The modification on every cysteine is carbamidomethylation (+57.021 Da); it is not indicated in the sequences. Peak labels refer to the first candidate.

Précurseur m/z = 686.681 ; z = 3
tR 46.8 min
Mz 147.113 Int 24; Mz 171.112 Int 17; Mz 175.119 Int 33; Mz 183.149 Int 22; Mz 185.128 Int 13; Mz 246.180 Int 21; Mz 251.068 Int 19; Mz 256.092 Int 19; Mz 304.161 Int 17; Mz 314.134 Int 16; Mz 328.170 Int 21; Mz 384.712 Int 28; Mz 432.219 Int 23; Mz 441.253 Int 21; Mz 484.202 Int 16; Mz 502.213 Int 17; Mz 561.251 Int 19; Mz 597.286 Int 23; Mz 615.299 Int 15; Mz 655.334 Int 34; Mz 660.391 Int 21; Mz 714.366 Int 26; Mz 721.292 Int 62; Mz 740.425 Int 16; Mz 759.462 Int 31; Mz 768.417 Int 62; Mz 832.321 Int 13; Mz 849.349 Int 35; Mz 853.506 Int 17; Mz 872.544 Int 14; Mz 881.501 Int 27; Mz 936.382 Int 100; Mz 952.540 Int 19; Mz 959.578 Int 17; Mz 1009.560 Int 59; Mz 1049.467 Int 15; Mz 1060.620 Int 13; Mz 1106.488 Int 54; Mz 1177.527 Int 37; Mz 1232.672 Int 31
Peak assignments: 171.112 = int(GL); 175.119 = y1; 185.128 = int(AL); 304.161 = y2; 328.170 = b6++; 384.712 = b7++; 432.219 = y3; 441.253 = b8++; 655.334 = b6; 721.292 = y5; 740.425 = a7; 768.417 = b7; 832.321 = y6-NH3; 849.349 = y6; 853.506 = a8; 881.501 = b8; 936.382 = y7; 952.540 = b9; 1009.560 = b10; 1049.467 = y8; 1106.488 = y9; 1177.527 = y10
Leading candidate: GR[Methyl]PVCALLAGLSQCEQER (prob. 85%)
Modifications: methylation on R2 | Molecular formula: C84H144N28O28S2 | Theoretical neutral mass: 2057.0146 Da | Explained intensity: 67% | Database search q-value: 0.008 | Neutral mass: 2057.021 Da | Residues the ladder does not order: G1-A6, C14-E15

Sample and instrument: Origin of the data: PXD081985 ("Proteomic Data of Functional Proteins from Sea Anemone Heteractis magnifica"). Experimental condition: organism: Heteractis magnifica; material: tentacle tissue. Enzyme: trypsin. Instrument used: Q Exactive. Fragmentation used: HCD.